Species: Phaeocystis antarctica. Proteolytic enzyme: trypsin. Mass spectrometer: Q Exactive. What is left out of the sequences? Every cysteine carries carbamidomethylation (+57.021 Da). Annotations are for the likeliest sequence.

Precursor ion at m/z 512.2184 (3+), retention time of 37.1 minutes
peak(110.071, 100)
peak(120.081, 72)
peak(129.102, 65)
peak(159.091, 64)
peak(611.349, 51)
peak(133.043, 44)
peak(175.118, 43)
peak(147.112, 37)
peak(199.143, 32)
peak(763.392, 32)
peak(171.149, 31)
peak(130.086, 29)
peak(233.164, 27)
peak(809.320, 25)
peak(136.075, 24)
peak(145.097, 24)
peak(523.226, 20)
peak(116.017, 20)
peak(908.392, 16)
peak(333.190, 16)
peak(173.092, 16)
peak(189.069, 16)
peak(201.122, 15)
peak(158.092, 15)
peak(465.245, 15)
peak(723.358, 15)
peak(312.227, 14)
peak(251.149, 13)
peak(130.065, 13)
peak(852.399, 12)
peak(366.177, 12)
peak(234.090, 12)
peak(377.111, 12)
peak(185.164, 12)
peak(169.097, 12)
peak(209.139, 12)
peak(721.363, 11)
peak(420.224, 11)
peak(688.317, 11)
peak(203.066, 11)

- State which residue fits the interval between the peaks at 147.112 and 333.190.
  Gap 186.078: tryptophan (W), residue mass 186.079.

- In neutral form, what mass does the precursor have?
  1533.633 Da, where the mass equals 3 times (m/z − 1.00728).

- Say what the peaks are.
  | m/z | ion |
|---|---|
| 147.112 | y1 |
| 333.190 | y2 |
| 420.224 | y3 |
| 809.320 | y6 |
| 908.392 | y7 |
| 523.226 | y8^2 |
| 377.111 | b3 |
| 129.102 | y1-H2O |
| 130.086 | y1-NH3 |
| 133.043 | a1 |
| 234.090 | a2 |
| 366.177 | internal DIH |
| 465.245 | internal DIHV |
| 110.071 | H immonium |
| 159.091 | W immonium |

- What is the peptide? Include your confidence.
  CTDIHVDCNSWK
Match confidence: near certain, 99%

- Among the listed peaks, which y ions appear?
  y1, y2, y3, y6, y7 and y8.

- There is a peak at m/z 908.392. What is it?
  The peak at m/z 908.392 is the ion y7, which here means the last 7 residues (VDCNSWK), charge 1+.